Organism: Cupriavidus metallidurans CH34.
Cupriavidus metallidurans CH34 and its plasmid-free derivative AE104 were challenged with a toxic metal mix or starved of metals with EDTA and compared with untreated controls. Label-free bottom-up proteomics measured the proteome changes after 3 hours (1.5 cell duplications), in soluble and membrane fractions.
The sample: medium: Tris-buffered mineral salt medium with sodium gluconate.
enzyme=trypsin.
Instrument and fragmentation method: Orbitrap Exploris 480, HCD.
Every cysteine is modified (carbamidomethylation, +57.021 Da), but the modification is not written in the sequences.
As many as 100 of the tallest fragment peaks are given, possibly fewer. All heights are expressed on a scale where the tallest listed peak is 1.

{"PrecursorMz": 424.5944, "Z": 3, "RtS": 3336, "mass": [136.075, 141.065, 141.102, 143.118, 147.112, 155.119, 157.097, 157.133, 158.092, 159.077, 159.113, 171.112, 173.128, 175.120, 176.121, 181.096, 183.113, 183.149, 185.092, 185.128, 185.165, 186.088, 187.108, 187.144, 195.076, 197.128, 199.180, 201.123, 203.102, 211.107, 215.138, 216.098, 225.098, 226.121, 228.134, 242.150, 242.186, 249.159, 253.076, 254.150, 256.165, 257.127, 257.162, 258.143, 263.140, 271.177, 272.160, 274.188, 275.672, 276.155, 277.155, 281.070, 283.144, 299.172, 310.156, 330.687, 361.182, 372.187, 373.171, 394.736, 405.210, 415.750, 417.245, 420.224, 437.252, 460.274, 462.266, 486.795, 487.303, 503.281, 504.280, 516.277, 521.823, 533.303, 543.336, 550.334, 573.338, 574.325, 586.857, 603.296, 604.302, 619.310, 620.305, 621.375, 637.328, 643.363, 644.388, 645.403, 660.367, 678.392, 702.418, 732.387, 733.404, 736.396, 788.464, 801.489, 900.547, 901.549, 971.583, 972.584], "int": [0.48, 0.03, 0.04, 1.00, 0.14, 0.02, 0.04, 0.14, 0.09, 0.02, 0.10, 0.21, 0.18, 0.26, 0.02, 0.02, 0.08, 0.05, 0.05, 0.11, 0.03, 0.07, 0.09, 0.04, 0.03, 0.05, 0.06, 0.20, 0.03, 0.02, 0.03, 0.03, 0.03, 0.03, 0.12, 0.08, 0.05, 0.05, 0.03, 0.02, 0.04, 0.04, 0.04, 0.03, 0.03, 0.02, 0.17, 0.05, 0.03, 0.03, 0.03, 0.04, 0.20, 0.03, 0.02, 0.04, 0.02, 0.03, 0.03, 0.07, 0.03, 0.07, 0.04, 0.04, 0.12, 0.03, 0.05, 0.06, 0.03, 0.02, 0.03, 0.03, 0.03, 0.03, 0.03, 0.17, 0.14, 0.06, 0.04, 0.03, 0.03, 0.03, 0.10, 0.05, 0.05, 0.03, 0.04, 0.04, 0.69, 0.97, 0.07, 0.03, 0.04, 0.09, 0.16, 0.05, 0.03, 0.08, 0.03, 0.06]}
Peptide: VSLAIKPTSSIR
How sure: 99%
PTMs: none; Molecular formula: C56H102N16O17; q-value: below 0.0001; Source protein: Chorismate synthase (aroC, Q1LPA2); Position in protein: 288-299; Taxon: Cupriavidus metallidurans; Measured neutral mass: 1270.761 Da
Ions assigned:
y1-NH3 158.092
a2 159.113
y1 175.120
b2 187.108
int SLA-H2O 254.150
y2-NH3 271.177
int SLA 272.160
y6++ 330.687
int PTSS 373.171
y7++ 394.736
y4 462.266
y9++ 486.795
y10++ 543.336
y11++ 586.857
y6 660.367
y7 788.464
y8 901.549
y9 972.584
Probable second peptide in the scan: LNAAVVKALQDK (3+, m/z 423.92): y1 147.112, b2 228.134, b3 299.172, y4 503.281, y6 702.418, y8 900.547, y9 971.583